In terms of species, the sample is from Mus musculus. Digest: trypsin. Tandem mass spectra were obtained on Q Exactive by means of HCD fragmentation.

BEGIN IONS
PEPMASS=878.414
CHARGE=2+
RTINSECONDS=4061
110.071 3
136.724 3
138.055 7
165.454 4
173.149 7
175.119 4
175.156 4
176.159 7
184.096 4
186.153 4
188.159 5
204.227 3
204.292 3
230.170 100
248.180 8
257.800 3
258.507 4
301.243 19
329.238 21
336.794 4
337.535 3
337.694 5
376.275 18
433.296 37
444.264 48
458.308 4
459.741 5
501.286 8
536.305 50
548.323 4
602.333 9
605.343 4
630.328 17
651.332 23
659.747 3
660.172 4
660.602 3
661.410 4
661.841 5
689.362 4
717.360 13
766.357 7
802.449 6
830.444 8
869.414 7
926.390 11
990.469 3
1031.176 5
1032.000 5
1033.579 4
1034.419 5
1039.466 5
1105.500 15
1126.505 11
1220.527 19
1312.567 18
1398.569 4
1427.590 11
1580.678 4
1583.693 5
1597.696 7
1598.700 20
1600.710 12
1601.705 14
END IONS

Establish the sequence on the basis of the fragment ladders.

The precursor appears at m/z 878.414 with charge 2+; its neutral mass is 1754.813 Da.

y series from the C-terminal end, starting value H2O + H+ (19.018):
y1 376.275: +357.257 = K(+229.16)
y2 536.305: +160.030 = C(+57.02)
y3 651.332: +115.027 = D
y4 766.357: +115.025 = D
y5 926.390: +160.033 = C(+57.02)
y6 1039.466: +113.076 = L/I
y7 1126.505: +87.039 = S
y ion 1312.567: +186.062 = maybe W, or A + D, or E + G; order not shown
y ion 1427.590: +115.023 = D
Last y ion to MH+: 328.23 = V with the terminal +229.16

Beginning at a proton (1.007), read the b ions from the N-terminus:
b1 329.238: +328.231 = V with the terminal +229.16
b2 444.264: +115.026 = D
b3 501.286: +57.022 = G
b4 630.328: +129.042 = E
b5 717.360: +87.032 = S
b6 830.444: +113.084 = L/I
b7 990.469: +160.025 = C(+57.02)
b8 1105.500: +115.031 = D
b9 1220.527: +115.027 = D
Subtracting water and the last b ion from MH+: 517.28 = maybe C(+57.02) + K(+229.16); order not shown

Assigned peptide [TMT6plex]-VDGESLC[Carbamidomethyl]DDC[Carbamidomethyl]K[TMT6plex], theoretical mass 1754.822 Da. The mass differences alone cannot distinguish L from I.

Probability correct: 0.99
Annotated peaks:
ion	m/z
y1	376.275
y2	536.305
y3	651.332
y4	766.357
y5	926.390
y6	1039.466
y7	1126.505
y9	1312.567
y10	1427.590
b1	329.238
b2	444.264
b3	501.286
b4	630.328
b5	717.360
b6	830.444
b7	990.469
b8	1105.500
b9	1220.527
a1	301.243
a4	602.333
a5	689.362
a6	802.449
precursor-H2O++	869.414
cleaved tag	230.170